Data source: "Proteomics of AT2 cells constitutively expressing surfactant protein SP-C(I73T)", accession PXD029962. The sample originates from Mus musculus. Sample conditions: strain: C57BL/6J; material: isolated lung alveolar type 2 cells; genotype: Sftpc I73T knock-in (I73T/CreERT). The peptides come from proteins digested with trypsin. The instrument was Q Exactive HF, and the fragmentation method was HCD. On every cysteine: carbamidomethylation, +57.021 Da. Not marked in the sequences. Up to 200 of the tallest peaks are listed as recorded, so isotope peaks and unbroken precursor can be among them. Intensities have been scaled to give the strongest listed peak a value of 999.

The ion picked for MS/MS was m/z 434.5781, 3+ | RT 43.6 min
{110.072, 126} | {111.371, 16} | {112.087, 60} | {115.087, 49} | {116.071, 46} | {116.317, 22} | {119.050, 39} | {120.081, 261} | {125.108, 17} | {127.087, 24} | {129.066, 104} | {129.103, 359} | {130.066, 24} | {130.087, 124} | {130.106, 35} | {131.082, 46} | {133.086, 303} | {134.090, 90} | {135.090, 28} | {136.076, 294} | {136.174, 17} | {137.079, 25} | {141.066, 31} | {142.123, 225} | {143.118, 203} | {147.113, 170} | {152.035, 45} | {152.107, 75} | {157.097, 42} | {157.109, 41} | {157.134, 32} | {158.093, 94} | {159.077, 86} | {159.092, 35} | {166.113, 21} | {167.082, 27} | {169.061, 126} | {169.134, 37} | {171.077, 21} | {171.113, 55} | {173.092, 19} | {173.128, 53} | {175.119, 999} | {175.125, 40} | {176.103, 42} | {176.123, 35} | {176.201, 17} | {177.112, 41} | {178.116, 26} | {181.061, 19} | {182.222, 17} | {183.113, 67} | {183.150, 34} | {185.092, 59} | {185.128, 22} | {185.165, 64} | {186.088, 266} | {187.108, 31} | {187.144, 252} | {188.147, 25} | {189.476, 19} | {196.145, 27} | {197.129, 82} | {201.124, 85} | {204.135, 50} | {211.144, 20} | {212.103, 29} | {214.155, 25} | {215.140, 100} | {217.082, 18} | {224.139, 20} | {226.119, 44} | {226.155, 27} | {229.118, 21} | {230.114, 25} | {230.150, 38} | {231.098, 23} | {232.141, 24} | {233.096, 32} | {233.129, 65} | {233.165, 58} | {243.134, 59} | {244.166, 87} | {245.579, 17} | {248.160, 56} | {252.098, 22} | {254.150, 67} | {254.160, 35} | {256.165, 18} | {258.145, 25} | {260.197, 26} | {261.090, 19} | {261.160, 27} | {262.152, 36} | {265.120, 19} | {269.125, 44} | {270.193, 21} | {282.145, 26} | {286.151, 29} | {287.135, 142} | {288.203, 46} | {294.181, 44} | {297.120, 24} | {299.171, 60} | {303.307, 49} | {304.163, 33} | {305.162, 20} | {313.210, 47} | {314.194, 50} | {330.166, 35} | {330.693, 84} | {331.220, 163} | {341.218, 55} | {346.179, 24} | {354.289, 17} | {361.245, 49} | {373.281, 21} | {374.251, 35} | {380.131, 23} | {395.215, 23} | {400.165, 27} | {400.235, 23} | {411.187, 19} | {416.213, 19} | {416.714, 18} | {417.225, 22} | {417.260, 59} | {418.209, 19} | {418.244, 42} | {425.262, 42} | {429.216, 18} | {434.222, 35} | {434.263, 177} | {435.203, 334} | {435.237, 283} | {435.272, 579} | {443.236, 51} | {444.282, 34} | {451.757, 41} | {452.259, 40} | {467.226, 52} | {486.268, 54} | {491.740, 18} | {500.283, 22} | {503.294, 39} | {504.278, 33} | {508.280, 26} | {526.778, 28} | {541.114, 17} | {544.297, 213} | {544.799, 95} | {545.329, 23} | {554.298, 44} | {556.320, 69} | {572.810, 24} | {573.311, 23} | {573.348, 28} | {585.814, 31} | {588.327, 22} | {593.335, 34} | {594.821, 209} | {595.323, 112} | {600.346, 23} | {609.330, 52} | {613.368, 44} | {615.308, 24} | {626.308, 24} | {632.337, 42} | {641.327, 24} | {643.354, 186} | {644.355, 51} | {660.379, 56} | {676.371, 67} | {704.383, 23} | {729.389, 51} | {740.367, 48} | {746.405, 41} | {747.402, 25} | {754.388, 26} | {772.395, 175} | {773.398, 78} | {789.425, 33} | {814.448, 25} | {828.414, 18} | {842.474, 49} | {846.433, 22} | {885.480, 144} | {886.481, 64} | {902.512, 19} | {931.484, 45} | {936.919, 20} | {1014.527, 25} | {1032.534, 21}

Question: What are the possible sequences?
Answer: {"ITGQLESLERR": "very strong"}

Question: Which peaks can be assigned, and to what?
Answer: [(112.087, "R-NH3 immonium"), (157.109, "y1-H2O"), (158.093, "y1-NH3"), (166.113, "y2^2"), (175.119, "y1"), (176.123, "y1 13C"), (187.144, "a2"), (188.147, "a2 13C"), (197.129, "b2-H2O"), (215.140, "b2"), (244.166, "a3"), (254.150, "b3-H2O"), (269.125, "int. TGQ-H2O"), (287.135, "int. TGQ"), (299.171, "int. GQL"), (313.210, "y2-H2O"), (314.194, "y2-NH3"), (330.166, "int. LES"), (330.693, "y5^2"), (331.220, "y2"), (395.215, "y6^2"), (443.236, "y3-NH3"), (451.757, "y7^2"), (452.259, "y7^2 13C"), (486.268, "int. SLER"), (544.297, "y9^2"), (544.799, "y9^2 13C"), (556.320, "y4-NH3"), (573.348, "y4"), (585.814, "y10-H2O^2"), (594.821, "y10^2"), (595.323, "y10^2 13C"), (643.354, "y5-NH3"), (644.355, "y5-NH3 13C"), (660.379, "y5"), (772.395, "y6-NH3"), (773.398, "y6-NH3 13C"), (789.425, "y6"), (885.480, "y7-NH3"), (886.481, "y7-NH3 13C"), (902.512, "y7")]

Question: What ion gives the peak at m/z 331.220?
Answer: Assignment for m/z 331.220: y2, i.e. the last 2 residues (RR), charge 1+.

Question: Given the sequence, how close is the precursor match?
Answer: The m/z calculates to 434.5772, so the error is +2.0 ppm.

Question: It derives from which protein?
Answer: Microtubule-actin cross-linking factor 1, isoforms 6/7 (Macf1, Q69ZZ9), residues 1236 to 1246.